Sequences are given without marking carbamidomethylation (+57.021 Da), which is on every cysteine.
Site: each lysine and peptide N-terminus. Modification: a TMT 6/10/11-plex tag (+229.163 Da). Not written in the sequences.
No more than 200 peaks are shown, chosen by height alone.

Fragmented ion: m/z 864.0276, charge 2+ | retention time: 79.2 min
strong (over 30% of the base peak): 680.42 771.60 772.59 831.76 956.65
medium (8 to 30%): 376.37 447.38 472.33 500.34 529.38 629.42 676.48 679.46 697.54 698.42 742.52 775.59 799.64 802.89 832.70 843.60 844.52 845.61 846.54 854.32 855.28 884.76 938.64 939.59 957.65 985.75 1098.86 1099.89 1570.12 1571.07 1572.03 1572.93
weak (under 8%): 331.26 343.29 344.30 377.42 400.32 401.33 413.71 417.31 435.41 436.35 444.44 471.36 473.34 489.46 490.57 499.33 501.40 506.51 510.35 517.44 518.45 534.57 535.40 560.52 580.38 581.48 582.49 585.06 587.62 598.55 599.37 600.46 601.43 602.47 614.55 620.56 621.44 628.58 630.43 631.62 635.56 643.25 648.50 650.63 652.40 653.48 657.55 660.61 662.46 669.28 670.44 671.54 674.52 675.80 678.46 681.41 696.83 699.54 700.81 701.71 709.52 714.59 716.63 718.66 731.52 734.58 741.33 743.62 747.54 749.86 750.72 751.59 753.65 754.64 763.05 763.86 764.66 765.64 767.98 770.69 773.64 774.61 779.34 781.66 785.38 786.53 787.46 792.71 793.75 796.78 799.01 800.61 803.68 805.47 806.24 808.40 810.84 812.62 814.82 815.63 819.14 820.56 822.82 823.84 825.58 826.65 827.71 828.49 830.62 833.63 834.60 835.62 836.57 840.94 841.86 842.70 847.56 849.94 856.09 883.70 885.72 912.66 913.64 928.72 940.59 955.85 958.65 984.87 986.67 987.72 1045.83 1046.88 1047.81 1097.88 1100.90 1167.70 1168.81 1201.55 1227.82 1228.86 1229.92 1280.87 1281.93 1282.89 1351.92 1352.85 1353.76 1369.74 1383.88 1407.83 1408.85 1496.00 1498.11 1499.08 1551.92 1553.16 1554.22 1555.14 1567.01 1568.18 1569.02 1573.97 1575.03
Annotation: 376.37 -> y1+; 447.38 -> y2+; 560.52 -> y3+; 674.52 -> y4+; 771.60 -> y5+; 884.76 -> y6+; 985.75 -> y7+; 1098.86 -> y8+; 1227.82 -> y9+; 1383.88 -> y11+; 401.33 -> b3+; 500.34 -> b4+; 629.42 -> b5+; 742.52 -> b6+; 843.60 -> b7+; 956.65 -> b8+; 1167.70 -> b10+; 1280.87 -> b11+; 1351.92 -> b12+; 657.55 -> y4-NH3+; 825.58 -> b7-H2O+; 938.64 -> b8-H2O+; 472.33 -> a4+; 601.43 -> a5+; 855.28 -> precursor-H2O++; 377.42 -> y1+ M+1; 630.43 -> b5+ M+1; 743.62 -> b6+ M+1; 772.59 -> y5+ M+1; 844.52 -> b7+ M+1; 885.72 -> y6+ M+1; 939.59 -> b8-H2O+ M+1; 957.65 -> b8+ M+1; 986.67 -> y7+ M+1; 1099.89 -> y8+ M+1; 1168.81 -> b10+ M+1; 1228.86 -> y9+ M+1; 1281.93 -> b11+ M+1; 1352.85 -> b12+ M+1
Peptide candidates:
- GGGVELTLPNLAK: very strong
Modified residues: only the fixed ones | Elemental formula: C72[13C]8H137N17[15N]2O22 | Precursor error: +0.7 ppm | Explained intensity: 42% | Cleavages seen: 11 of 12 | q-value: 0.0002 | Neutral mass: 1726.041 Da | Residues whose order the peaks leave open: G1-G2

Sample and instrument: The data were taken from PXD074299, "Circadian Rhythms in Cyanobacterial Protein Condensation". Biological source: Synechococcus elongatus PCC 7942 = FACHB-805. Sample conditions: strain: PCC 7942; time: dusk; extract: insoluble pellet fraction. Proteolytic enzyme: trypsin. Note that the data were acquired on Orbitrap Fusion Lumos with CID fragmentation. Fragments were measured at unit resolution, so match them within 0.5 m/z.